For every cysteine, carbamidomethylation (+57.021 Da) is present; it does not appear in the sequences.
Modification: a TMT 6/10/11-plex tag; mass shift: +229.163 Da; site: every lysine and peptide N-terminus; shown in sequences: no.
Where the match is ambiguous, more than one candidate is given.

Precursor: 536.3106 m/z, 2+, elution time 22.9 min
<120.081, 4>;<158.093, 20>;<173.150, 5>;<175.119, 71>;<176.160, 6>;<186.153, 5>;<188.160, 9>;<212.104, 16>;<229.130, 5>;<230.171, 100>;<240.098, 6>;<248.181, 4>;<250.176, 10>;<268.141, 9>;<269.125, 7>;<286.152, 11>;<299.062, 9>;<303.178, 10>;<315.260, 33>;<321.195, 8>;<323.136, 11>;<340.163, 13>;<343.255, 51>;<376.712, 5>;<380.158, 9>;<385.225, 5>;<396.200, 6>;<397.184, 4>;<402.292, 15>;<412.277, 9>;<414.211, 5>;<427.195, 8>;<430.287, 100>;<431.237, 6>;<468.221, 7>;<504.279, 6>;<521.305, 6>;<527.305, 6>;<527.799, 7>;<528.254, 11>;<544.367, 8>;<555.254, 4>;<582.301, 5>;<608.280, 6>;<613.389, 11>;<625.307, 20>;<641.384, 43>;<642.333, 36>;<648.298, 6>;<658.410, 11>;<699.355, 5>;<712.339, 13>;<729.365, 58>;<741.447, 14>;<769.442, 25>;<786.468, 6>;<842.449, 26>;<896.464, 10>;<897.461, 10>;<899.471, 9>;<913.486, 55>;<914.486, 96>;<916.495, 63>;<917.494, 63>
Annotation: 430.287: b2, 230.171: tag ion, 175.119: y1, 729.365: y6, 343.255: b1, 641.384: b4, 642.333: y5, 315.260: a1, 769.442: b5, 158.093: y1-NH3, 625.307: y5-NH3, 212.104: internal PN, 402.292: a2, 741.447: a5, 340.163: internal PNQ, 712.339: y6-NH3, 528.254: y4-NH3, 286.152: y2-NH3, 613.389: a4, 303.178: y2, 412.277: b2-H2O, 427.195: internal SPNQ, 468.221: internal PNQQ, 527.799: precursor-NH3++, 527.305: precursor-H2O++, 431.237: y3, 414.211: y3-NH3
Candidates, best first: {"LSPNQQR": "99%"}
Modifications: only the fixed ones
Calculated mass: 1070.6035 Da
Explained intensity: 58%
Bond coverage: 5 of 6
Source protein: Neural cell adhesion molecule 1 (Ncam1, P13595)
Position in protein: 62-68
Neutral mass: 1070.607 Da

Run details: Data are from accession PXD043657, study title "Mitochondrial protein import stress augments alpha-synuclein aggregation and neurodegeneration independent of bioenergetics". The sample derives from Mus musculus. Proteolytic enzyme: trypsin. These spectra were measured on Orbitrap Fusion Lumos.